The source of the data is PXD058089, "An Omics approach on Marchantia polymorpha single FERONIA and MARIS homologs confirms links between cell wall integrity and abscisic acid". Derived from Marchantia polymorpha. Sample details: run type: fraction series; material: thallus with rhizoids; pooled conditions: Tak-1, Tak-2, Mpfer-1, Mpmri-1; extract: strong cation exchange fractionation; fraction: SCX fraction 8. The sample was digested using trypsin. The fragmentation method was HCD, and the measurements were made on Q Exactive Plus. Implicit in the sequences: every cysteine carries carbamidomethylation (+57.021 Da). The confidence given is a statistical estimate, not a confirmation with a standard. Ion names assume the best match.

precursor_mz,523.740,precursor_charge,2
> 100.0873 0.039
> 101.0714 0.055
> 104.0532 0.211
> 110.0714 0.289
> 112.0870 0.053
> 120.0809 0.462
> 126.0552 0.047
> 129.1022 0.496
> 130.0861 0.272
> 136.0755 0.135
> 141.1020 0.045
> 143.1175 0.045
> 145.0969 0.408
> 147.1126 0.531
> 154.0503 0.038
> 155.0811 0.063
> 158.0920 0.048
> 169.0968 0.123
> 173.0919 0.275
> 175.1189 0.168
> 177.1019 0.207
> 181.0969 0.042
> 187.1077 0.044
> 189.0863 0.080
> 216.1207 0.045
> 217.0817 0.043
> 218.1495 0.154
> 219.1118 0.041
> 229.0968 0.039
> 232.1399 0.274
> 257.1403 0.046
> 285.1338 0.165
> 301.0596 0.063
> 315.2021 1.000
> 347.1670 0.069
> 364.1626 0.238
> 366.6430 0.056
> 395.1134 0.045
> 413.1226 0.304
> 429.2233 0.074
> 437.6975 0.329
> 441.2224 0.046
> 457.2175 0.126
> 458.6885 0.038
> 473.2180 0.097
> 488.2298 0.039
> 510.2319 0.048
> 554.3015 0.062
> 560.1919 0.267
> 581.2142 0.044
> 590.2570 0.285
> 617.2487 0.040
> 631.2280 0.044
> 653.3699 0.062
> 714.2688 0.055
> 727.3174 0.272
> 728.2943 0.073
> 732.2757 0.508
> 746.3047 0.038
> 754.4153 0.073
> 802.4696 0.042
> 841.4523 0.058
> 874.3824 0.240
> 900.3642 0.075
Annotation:
147.1126 → y1
218.1495 → y2
315.2021 → y3
590.2570 → y5
727.3174 → y6
364.1626 → y6(2+)
874.3824 → y7
437.6975 → y7(2+)
473.2180 → y8(2+)
173.0919 → b2
457.2175 → b4
617.2487 → b5
732.2757 → b6
366.6430 → b6(2+)
900.3642 → b8
129.1022 → y1-H2O
130.0861 → y1-NH3
155.0811 → b2-H2O
714.2688 → b6-H2O
145.0969 → a2
429.2233 → a4
141.1020 → int PA-CO
169.0968 → int PA
219.1118 → int AF
257.1403 → int FH-CO
285.1338 → int FH
413.1226 → int HCD
560.1919 → int FHCD
110.0714 → imm. H
120.0809 → imm. F
Likeliest peptide: TAFHCDPAK
How sure: very strong
Modified residues: only the fixed ones; Calculated monoisotopic mass: 1045.4651 Da; Intensity explained: 75%; Bonds covered: 8 of 8; Species: Marchantia polymorpha; Termini: one end was not made by the enzyme; Stretches of unproven order: none